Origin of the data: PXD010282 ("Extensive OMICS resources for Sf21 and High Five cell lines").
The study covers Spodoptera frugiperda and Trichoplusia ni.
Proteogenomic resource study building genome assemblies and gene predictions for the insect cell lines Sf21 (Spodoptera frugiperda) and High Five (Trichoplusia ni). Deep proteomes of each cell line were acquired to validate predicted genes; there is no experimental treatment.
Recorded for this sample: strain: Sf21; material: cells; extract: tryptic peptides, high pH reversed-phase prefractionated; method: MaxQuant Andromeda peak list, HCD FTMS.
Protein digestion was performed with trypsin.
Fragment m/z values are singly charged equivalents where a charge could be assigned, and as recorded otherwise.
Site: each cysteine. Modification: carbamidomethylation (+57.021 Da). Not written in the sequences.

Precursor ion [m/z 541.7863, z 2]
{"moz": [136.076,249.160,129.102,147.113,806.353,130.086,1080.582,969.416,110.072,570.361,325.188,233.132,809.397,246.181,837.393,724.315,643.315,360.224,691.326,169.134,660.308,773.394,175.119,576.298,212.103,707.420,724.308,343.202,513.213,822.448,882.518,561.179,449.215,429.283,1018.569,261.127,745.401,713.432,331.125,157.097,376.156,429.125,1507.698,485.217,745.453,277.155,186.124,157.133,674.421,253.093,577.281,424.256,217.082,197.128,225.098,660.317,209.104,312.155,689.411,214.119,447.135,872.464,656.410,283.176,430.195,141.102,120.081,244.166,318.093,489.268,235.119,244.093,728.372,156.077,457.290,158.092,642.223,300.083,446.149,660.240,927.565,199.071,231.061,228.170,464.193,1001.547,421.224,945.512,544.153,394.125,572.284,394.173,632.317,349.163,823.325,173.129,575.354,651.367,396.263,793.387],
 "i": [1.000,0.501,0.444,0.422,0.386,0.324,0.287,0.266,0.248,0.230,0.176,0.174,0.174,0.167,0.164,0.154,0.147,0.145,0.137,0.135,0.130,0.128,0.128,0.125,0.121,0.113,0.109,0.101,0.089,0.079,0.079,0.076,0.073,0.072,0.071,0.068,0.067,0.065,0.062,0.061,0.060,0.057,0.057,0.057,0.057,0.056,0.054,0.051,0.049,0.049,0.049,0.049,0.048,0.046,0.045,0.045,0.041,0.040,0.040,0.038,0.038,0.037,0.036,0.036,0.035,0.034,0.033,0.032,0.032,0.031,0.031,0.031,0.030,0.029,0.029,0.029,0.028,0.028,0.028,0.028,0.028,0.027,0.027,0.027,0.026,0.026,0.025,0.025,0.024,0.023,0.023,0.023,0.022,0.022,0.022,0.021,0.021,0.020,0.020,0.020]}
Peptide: M(ox)LDHPNIVK - almost certain, 99%
Chemical formula: C47H79N13O14S
Theoretical neutral mass: 1081.5590 Da
Precursor mass error: -0.9 ppm
Share of listed intensity explained: 38%
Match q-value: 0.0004
Measured neutral mass: 1081.558 Da
Peaks accounted for:
H immonium: 110.072
y1-H2O: 129.102
y1-NH3: 130.086
y1: 147.113
b2-CH4SO: 197.128
y2-H2O: 228.170
a2: 233.132
y2: 246.181
b2: 261.127
b3-CH4SO: 312.155
int PNI: 325.188
int HPN: 349.163
b3: 376.156
int PNIV: 424.256
b4-CH4SO: 449.215
int DHPN: 464.193
a4: 485.217
b4: 513.213
y5: 570.361
b6-CH4SO: 660.308
y6: 707.420
b6: 724.308
b7-CH4SO: 773.394
a7: 809.397
y7: 822.448
b7: 837.393
b8-CH4SO: 872.464